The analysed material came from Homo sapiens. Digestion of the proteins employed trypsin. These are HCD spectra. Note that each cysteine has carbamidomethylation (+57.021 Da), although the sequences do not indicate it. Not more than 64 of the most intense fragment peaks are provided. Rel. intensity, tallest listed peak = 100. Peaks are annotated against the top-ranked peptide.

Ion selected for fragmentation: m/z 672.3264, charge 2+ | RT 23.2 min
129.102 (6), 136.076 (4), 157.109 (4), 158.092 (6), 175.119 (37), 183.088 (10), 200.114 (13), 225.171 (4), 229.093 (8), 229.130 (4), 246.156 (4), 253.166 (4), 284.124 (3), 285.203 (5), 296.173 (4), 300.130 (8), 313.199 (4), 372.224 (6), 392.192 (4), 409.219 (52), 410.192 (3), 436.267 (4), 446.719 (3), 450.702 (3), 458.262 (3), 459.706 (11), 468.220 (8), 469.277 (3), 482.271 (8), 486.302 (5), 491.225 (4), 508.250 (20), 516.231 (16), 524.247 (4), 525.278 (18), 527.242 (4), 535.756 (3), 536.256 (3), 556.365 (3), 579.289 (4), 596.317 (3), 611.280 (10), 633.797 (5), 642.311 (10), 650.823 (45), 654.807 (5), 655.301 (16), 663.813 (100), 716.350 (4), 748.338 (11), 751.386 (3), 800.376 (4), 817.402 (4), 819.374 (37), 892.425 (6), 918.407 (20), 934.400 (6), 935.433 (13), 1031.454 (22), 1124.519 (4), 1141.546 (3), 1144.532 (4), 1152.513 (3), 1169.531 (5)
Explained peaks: 175.119 = y1; 246.156 = y2; 409.219 = y3; 524.247 = y4; 611.280 = y5; 748.338 = y6; 819.374 = y7; 410.192 = y7++; 934.400 = y8; 1031.454 = y9; 516.231 = y9++; 1144.532 = y10; 200.114 = b1; 313.199 = b2; 525.278 = b4; 596.317 = b5; 935.433 = b8; 468.220 = b8++; 1169.531 = b10; 157.109 = y1-H2O; 158.092 = y1-NH3; 229.130 = y2-NH3; 392.192 = y3-NH3; 296.173 = b2-NH3; 508.250 = b4-NH3; 579.289 = b5-NH3; 716.350 = b6-NH3; 918.407 = b8-NH3; 459.706 = b8-NH3++; 1152.513 = b10-NH3; 285.203 = a2; 1141.546 = a10; 663.813 = precursor-NH3++; 284.124 = internal PDA; 136.076 = imm(Y)
Proposed sequence: (+43.01)-RLPDAHSDYAR
Assignment confidence: 99%
Competing matches: nothing close
Molecular formula: C56H86N20O19; Matched intensity: 71%; Source protein: RNA-binding protein 14 (RBM14, Q96PK6); Residues: 637-647; Protein's organism: Homo sapiens; Measured neutral mass: 1342.638 Da